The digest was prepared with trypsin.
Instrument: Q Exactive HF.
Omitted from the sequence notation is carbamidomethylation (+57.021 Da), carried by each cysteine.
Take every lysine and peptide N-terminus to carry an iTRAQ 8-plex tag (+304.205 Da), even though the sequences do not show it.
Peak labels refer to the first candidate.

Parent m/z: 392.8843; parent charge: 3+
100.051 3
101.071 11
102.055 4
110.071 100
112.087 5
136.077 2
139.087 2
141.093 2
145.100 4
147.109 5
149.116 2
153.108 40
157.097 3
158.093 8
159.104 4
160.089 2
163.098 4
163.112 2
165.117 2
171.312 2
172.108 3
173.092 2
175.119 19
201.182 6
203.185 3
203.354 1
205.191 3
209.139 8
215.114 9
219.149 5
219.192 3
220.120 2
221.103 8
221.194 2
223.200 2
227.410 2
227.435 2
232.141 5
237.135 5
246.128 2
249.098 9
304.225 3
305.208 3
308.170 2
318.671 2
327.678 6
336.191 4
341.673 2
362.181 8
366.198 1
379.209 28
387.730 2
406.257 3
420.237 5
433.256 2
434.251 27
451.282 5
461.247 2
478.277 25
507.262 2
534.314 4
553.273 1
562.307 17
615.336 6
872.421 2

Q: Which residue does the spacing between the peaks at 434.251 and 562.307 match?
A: The gap is 128.056, which matches glutamine (Q), residue mass 128.059.

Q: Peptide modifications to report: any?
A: No, none to report.

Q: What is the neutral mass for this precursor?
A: Result 1175.631 Da; calc: (m/z − 1.00728) × 3.

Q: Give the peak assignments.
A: 175.119 y1 +R | 232.141 y2 +G | 379.209 y3 +F | 478.277 y4 +V | 615.336 y5 +H | 308.170 y5++ | 434.251 b1 +E | 562.307 b2 +Q | 158.093 y1-NH3 | 215.114 y2-NH3 | 362.181 y3-NH3 | 461.247 y4-NH3 | 341.673 b3-NH3++ | 406.257 a1 | 534.314 a2 | 209.139 int HV-CO | 237.135 int HV | 101.071 Imm-Q | 102.055 Imm-E | 110.071 Imm-H | 112.087 Imm-R-NH3

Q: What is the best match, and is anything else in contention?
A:
1. EQHVFGR	near certain

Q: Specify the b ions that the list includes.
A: b1 and b2.

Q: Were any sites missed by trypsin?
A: It has none.

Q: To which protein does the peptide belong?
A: Ras-interacting protein 1 (A0A8C2S185), residues 403 to 409; the same sequence is also encoded elsewhere (other genes: 1).